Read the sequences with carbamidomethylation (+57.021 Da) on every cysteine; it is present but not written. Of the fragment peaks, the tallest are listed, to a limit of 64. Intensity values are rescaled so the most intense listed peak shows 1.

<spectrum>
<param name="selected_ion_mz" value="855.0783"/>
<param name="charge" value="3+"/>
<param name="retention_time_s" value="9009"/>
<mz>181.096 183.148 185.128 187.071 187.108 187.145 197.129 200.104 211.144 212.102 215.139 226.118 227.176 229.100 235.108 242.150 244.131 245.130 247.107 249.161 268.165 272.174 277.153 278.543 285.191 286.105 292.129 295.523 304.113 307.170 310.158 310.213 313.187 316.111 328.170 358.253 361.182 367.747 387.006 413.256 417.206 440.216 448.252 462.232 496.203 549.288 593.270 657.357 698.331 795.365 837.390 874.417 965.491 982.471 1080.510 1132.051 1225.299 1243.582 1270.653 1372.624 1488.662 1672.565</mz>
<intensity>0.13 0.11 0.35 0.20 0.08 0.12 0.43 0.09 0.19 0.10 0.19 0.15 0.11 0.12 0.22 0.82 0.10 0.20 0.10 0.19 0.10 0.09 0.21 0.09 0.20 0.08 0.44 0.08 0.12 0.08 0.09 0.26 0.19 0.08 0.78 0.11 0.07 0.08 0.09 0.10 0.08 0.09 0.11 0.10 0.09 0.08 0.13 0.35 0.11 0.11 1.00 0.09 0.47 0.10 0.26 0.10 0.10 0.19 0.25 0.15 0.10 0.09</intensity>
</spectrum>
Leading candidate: ALGAYLLTSDADEYDKPFMTGER, 99%
PTMs: none | Formula: C113H171N27O39S | Precursor error: +7.1 ppm | Bond coverage: 11 of 22 | Observed mass: 2562.213 Da
Ion assignments:
- y3^2+, 181.096
- b2, 185.128
- b3, 242.150
- a4, 285.191
- internal TSD-18, 286.105
- internal GAY, 292.129
- internal TSD, 304.113
- b4, 313.187
- internal ADE, 316.111
- y3, 361.182
- y4, 462.232
- y5, 593.270
- y7, 837.390
- y8, 965.491
- y9, 1080.510
- y10, 1243.582
- y11, 1372.624

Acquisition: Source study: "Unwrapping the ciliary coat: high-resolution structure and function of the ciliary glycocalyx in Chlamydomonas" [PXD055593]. Organism: Chlamydomonas reinhardtii. Sample conditions: strain: M32; genotype: wild type; material: isolated cilia. enzyme=trypsin. Instrument: Q Exactive HF (fragmentation by HCD).